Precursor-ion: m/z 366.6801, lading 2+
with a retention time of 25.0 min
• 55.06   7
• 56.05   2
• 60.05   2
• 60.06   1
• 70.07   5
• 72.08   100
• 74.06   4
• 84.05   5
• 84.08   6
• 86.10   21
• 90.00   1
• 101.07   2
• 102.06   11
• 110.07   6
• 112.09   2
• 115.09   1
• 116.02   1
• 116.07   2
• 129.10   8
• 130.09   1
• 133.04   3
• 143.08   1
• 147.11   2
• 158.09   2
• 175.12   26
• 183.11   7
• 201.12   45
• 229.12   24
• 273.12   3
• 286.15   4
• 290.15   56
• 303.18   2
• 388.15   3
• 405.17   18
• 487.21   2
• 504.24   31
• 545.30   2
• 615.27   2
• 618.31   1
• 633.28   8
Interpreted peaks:
72.08	immonium V
84.05	immonium E-H2O
84.08	immonium K-NH3
102.06	immonium E
129.10	y1-H2O
130.09	y1-NH3
147.11	y1
201.12	a2
229.12	b2
487.21	y5-NH3
504.24	y5
615.27	y6-H2O
633.28	y6
Best hit: VENGGEK
Assignment confidence: 95%
Mods: none
Theoretical neutral mass: 731.3450 Da
Explained intensity: 57%
Bond coverage: 3 of 6
Source protein: Microtubule-associated serine/threonine-protein kinase 4 (Mast4, Q811L6)
Location: 1762-1768
Species: Mus musculus
Measured neutral mass: 731.346 Da
Order taken from the database: N3-E6

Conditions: This sample is of Mus musculus origin. Sample details: material: whole brain lysate immunoprecipitate; treatment: anti-Gαo IP, GDP; dose: 100 µM nucleotide; extract: gel plug in-gel tryptic digest. Protease for the digest: trypsin. Note that the instrument was Q Exactive Plus.